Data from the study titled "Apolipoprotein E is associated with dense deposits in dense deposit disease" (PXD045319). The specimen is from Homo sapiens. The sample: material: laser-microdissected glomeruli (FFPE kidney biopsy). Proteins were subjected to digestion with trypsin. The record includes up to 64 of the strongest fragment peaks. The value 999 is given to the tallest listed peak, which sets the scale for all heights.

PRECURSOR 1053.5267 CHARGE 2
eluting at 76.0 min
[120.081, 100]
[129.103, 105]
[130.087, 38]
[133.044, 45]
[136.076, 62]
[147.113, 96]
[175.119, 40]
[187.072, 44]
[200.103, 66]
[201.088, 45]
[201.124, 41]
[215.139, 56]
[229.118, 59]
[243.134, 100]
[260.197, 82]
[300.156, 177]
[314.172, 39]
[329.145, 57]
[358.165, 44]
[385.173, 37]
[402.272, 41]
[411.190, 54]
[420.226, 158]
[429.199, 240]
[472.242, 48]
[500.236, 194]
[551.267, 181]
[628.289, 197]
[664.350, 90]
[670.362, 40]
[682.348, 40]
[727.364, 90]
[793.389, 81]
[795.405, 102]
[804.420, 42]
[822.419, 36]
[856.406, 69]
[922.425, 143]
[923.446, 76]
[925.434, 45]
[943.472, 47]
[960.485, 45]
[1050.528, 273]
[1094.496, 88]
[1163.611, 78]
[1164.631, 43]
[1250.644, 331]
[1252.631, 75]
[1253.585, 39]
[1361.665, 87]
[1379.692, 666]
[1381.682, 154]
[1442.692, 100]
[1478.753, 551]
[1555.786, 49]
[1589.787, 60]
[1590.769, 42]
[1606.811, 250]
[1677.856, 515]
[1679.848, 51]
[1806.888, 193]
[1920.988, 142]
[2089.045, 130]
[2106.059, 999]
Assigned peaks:
y(11) 1379.692
y(12) 1478.753
y(14) 1677.856
y(10) 1250.644
y(8) 1050.528
y(13) 1606.811
b(4) 429.199
b(6) 628.289
b(5) 500.236
y(15) 1806.888
y(4) 551.267
b(3) 300.156
y(3) 420.226
y(7) 922.425
y(1)-H2O 129.103
y(13)-NH3 2+ 795.405
int(LE) 243.134
b(13) 1442.692
y(1) 147.113
b(7) 727.364
y(5) 664.350
y(11)-H2O 1361.665
y(2) 260.197
y(6) 793.389
y(9) 1163.611
b(8) 856.406
int(AQ) 200.103
y(13)-NH3 1589.787
int(DL) 229.118
int(EAQ) 329.145
int(LE-CO) 215.139
b(4)-H2O 411.190
b(14) 1555.786
a(5) 472.242
immonium C(cam) 133.044
y(16) 2+ 960.485
int(EA) 201.088
b(9)-H2O 925.434
b(2) 187.072
int(SL) 201.124
int(LEA) 314.172
y(1)-NH3 130.087
Match: ADLEAQVESLKEELMC[Carbamidomethyl]LK (high)
Theoretical neutral mass: 2105.0384 Da; Precursor mass error: +0.2 ppm; Share of listed intensity explained: 71%; Cleavages seen: 16 of 17; Neutral mass: 2105.039 Da; Order not shown by the fragments: A1-D2